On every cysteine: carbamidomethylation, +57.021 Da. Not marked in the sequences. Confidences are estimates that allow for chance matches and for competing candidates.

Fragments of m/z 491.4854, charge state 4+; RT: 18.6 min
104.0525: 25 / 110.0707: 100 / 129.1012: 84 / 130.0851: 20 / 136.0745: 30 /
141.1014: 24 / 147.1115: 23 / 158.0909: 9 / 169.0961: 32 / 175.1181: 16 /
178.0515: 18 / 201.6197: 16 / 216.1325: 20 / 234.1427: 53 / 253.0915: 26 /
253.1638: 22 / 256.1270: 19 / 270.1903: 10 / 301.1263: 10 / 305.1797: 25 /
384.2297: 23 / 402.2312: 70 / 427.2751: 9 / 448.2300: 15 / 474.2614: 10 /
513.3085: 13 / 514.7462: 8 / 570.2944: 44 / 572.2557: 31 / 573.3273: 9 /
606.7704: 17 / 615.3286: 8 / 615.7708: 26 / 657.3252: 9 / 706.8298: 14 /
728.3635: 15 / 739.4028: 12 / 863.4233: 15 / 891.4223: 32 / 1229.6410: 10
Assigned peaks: M immonium = 104.05, H immonium = 110.07, y1-H2O = 129.10, y1-NH3 = 130.09, Y immonium = 136.07, internal PA-CO = 141.10, y1 = 147.11, internal PA = 169.10, y4++ = 201.62, y2-H2O = 216.13, y2 = 234.14, internal HD = 253.09, b2-NH3 = 253.16, internal PAS = 256.13, b2 = 270.19, internal YH = 301.13, y3 = 305.18, b3 = 384.23, y4 = 402.23, b9++ = 514.75, b5 = 570.29, b10++ = 572.26, b11-H2O++ = 606.77, b11++ = 615.77, b6 = 657.33, b13-H2O++ = 706.83, b7 = 728.36, a8 = 863.42, b8 = 891.42
Peptide call: LRNAN[Deamidated]SAYHDSVTMPASK, probability 0.85; LRN[Deamidated]ANSAYHDSVTMPASK, probability 0.15
Too few site-determining ions to place the modification firmly.
Calculated mass: 1961.9265 Da | Precursor mass error: -7.1 ppm | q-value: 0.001 | Protein match: Small ribosomal subunit protein uS8 (rpsH, P49399) | Protein positions: 14-31 | Organism: Streptomyces coelicolor | Precursor neutral mass: 1961.912 Da | Order not fixed by the main ion series: L1-R2, A4-N5, V12-M14

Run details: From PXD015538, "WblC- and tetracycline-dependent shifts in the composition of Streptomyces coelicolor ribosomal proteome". Sample species: Streptomyces coelicolor A3(2). Recorded for this sample: strain: A3(2); material: 70S ribosome fraction; genotype: wblC deletion mutant; treatment: tetracycline; dose: 0.25 µg/ml; time: 2 h. Proteins were subjected to digestion with trypsin. Spectra were acquired by HCD fragmentation; the instrument was Q Exactive.